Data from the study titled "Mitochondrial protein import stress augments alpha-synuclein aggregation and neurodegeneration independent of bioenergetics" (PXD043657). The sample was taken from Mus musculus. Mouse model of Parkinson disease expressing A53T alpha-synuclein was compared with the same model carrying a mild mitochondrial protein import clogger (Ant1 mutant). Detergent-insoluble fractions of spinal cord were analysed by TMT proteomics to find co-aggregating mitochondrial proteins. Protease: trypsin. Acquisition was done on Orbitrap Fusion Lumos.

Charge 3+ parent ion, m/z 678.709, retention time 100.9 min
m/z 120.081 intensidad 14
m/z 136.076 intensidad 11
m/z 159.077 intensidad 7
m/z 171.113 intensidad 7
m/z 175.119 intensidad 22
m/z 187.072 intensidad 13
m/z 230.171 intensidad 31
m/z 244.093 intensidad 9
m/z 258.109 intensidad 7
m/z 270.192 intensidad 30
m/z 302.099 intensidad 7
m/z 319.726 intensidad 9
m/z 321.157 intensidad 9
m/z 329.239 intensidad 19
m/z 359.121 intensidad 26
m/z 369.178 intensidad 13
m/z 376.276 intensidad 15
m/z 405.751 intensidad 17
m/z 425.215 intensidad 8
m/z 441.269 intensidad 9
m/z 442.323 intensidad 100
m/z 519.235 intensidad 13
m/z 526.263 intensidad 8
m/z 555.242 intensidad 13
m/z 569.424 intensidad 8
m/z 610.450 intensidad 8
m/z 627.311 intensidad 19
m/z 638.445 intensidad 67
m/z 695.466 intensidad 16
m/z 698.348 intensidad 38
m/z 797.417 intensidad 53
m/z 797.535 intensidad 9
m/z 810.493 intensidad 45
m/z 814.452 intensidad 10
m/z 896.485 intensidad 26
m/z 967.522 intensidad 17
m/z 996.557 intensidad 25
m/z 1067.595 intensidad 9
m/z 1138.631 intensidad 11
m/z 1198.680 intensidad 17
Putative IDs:
* [+229.1629]-VLPVGDADAAVVATTSYR 99%
PTMs: a TMT 6/10/11-plex tag on the N-terminus | Molecular formula: C87[13C]4H149N22[15N]O29 | Explained intensity: 81% | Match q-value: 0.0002 | From protein: MAP6 domain-containing protein 1 (Map6d1, Q14BB9) | Organism: Mus musculus | Neutral mass: 2033.105 Da | Peptide ends: one end was not made by the enzyme | Order not fixed by the main ion series: P3-V4, A7-D8, S16-Y17
Fragment ions:
m/z 120.081 intensidad 14 (unassigned)
m/z 136.076 intensidad 11 (imm Y)
m/z 159.077 intensidad 7 (internal DA-CO)
m/z 171.113 intensidad 7 (internal AV)
m/z 175.119 intensidad 22 (y_1)
m/z 187.072 intensidad 13 (internal DA)
m/z 230.171 intensidad 31 (whole tag)
m/z 244.093 intensidad 9 (internal GDA)
m/z 258.109 intensidad 7 (internal ADA)
m/z 270.192 intensidad 30 (unassigned)
m/z 302.099 intensidad 7 (internal DAD)
m/z 319.726 intensidad 9 (unassigned)
m/z 321.157 intensidad 9 (y_2-NH3)
m/z 329.239 intensidad 19 (b_1)
m/z 359.121 intensidad 26 (internal GDAD)
m/z 369.178 intensidad 13 (internal PVGD)
m/z 376.276 intensidad 15 (unassigned)
m/z 405.751 intensidad 17 (unassigned)
m/z 425.215 intensidad 8 (y_3)
m/z 441.269 intensidad 9 (unassigned)
m/z 442.323 intensidad 100 (b_2)
m/z 519.235 intensidad 13 (unassigned)
m/z 526.263 intensidad 8 (y_4)
m/z 555.242 intensidad 13 (internal PVGDAD)
m/z 569.424 intensidad 8 (unassigned)
m/z 610.450 intensidad 8 (a_4)
m/z 627.311 intensidad 19 (y_5)
m/z 638.445 intensidad 67 (b_4)
m/z 695.466 intensidad 16 (b_5)
m/z 698.348 intensidad 38 (y_6)
m/z 797.417 intensidad 53 (y_7)
m/z 797.535 intensidad 9 (unassigned)
m/z 810.493 intensidad 45 (b_6)
m/z 814.452 intensidad 10 (unassigned)
m/z 896.485 intensidad 26 (y_8)
m/z 967.522 intensidad 17 (y_9)
m/z 996.557 intensidad 25 (b_8)
m/z 1067.595 intensidad 9 (b_9)
m/z 1138.631 intensidad 11 (b_10)
m/z 1198.680 intensidad 17 (unassigned)